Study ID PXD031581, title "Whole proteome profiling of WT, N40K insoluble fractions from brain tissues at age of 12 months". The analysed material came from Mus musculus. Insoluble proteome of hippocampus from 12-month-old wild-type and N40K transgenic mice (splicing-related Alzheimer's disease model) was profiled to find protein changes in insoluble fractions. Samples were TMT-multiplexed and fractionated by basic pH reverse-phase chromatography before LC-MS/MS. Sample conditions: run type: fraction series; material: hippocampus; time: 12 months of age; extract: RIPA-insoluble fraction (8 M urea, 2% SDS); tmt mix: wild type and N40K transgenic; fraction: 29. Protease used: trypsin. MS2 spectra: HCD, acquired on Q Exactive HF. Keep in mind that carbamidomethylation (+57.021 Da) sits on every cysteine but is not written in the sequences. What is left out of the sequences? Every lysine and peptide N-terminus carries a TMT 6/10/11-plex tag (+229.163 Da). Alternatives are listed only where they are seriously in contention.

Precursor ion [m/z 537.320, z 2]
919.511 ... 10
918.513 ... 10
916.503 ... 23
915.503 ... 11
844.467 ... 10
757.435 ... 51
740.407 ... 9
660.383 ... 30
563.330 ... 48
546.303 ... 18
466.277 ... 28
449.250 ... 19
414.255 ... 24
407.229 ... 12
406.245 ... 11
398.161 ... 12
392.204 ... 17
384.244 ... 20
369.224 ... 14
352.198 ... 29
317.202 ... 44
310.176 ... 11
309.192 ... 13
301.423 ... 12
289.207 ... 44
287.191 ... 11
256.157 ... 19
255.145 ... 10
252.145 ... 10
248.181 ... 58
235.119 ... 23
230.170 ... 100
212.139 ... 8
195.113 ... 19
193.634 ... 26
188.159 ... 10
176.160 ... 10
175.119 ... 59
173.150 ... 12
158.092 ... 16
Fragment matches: 175.12 = y1 +R, 369.22 = y3 +PP, 466.28 = y4 +P, 563.33 = y5 +P, 660.38 = y6 +P, 757.44 = y7 +P, 317.20 = b1 +S, 414.26 = b2 +P, 158.09 = y1-17, 255.15 = y2-17, 352.20 = y3-17, 449.25 = y4-17, 546.30 = y5-17, 740.41 = y7-17, 289.21 = a1, 195.11 = internal PP, 230.17 = whole tag
Sequences that fit:
1) SPPPPPPR: near certain
Modifications: only the fixed ones | Order not fixed by the main ion series: none